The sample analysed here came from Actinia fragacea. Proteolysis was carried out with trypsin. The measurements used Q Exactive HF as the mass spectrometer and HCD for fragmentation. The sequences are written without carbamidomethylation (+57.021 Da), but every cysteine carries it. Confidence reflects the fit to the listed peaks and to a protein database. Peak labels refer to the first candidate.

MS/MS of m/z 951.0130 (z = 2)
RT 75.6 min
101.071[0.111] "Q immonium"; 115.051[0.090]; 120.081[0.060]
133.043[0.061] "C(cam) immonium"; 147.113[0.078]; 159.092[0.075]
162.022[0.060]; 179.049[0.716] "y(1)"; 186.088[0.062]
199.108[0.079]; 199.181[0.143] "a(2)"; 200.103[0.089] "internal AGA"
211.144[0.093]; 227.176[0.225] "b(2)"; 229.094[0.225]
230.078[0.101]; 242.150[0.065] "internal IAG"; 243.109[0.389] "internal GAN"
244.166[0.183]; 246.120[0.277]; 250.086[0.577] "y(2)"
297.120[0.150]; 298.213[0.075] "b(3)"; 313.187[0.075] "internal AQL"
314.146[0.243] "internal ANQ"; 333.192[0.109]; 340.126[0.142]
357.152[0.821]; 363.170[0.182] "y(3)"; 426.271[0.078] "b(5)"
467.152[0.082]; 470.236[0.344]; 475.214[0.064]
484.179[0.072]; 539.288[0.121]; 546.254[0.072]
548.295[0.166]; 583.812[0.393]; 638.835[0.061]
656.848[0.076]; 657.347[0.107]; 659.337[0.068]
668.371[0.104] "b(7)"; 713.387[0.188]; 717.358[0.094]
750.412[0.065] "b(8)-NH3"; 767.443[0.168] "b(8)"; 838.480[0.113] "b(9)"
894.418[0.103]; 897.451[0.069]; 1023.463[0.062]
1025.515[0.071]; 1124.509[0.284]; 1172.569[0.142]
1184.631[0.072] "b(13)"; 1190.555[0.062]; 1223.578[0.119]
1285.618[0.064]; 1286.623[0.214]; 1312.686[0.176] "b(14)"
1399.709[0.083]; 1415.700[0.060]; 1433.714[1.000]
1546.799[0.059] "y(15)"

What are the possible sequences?
LIAGANQVASSTAQLLLAC
Assignment confidence: firm

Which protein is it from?
Talin-2-like (LOC116304195, A0A6P8IU60, Actinia tenebrosa), residues 2451 to 2469.

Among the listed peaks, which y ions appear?
y1, y2, y3 and y15.